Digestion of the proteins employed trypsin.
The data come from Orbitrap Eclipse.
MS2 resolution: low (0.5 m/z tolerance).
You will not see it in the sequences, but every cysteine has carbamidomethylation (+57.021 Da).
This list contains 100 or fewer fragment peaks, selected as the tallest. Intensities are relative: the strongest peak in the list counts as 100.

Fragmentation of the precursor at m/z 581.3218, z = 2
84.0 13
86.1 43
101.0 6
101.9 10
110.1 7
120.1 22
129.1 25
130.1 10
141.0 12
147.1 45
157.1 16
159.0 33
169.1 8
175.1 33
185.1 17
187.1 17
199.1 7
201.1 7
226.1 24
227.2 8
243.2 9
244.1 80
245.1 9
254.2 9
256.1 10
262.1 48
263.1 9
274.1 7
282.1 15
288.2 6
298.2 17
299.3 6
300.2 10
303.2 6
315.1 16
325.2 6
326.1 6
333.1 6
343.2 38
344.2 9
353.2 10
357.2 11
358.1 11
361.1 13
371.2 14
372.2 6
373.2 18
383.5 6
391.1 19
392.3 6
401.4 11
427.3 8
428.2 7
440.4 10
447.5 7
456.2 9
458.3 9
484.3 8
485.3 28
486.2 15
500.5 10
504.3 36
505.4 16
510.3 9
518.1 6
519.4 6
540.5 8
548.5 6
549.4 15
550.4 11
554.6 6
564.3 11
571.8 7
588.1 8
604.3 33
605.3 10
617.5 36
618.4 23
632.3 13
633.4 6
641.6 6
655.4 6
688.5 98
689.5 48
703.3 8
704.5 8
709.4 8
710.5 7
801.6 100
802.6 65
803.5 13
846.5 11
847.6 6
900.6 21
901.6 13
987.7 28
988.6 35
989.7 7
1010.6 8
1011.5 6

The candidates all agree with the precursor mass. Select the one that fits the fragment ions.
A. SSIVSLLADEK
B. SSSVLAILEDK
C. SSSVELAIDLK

B - SSSVLAILEDK. Number of matched b and y ions: 7 for A, 13 for B and 8 for C.

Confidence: secure
Annotation: 391.1 y3; 504.3 y4; 617.5 y5; 688.5 y6; 801.6 y7; 401.4 y7++; 900.6 y8; 987.7 y9; 175.1 b2; 361.1 b4; 129.1 y1-H2O; 373.2 y3-H2O; 157.1 b2-H2O; 244.1 b3-H2O; 343.2 b4-H2O; 147.1 a2 or y1; 262.1 b3 or y2; 86.1 imm. L/I; 392.3 y3 iso1; 505.4 y4 iso1; 689.5 y6 iso1; 802.6 y7 iso1; 901.6 y8 iso1